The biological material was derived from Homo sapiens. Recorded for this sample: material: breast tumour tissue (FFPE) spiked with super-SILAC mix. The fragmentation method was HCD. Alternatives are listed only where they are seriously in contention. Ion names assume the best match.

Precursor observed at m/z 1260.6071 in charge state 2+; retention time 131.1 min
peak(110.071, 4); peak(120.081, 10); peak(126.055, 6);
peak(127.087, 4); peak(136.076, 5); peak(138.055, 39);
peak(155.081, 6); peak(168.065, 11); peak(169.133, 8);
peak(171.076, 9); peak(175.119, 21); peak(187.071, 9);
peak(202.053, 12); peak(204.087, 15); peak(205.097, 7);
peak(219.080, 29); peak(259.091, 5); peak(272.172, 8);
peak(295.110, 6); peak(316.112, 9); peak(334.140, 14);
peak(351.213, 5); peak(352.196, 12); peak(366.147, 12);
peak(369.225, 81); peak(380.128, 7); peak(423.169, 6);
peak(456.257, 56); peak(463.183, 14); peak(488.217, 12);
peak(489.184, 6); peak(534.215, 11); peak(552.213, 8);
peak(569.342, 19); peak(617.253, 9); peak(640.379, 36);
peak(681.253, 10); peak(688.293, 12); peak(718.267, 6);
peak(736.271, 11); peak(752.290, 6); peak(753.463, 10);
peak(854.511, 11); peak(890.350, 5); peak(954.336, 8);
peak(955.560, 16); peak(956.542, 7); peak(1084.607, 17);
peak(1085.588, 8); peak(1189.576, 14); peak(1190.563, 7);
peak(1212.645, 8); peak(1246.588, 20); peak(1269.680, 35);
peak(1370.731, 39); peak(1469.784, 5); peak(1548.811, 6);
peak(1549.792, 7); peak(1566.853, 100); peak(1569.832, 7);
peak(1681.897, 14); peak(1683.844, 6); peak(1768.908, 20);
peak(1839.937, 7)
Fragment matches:
y1: 175.12
y2: 272.17
y3: 369.23
y4: 456.26
y5: 569.34
y6: 640.38
y7: 753.46
y8: 854.51
y9: 955.56
y10: 1084.61
y11: 1212.65
y12: 1269.68
y13: 1370.73
y14: 1469.78
y15: 1566.85
y16: 1681.90
y17: 1768.91
y18: 1839.94
b2: 219.08
b3: 366.15
b4: 423.17
b5: 552.21
b6: 681.25
b7: 752.29
b9: 954.34
y3-H2O: 351.21
y3-NH3: 352.20
b2-CH4SO: 155.08
b5-CH4SO: 488.22
b6-CH4SO: 617.25
b7-CH4SO: 688.29
b9-CH4SO: 890.35
int. GE: 187.07
int. FG: 205.10
int. EE: 259.09
int. M[Oxidation]F: 295.11
int. GEE: 316.11
int. FGE: 334.14
int. FGEE: 463.18
Imm-F: 120.08
Best candidate: AM[Oxidation]FGEEASDPVTGQETTLALSPPR, probability 99%
Precursor error: +5.8 ppm; Matched intensity: 75%; Bond coverage: 22 of 23; From protein: Collagen alpha-1(XIV) chain (COL14A1, Q05707); Measured neutral mass: 2519.200 Da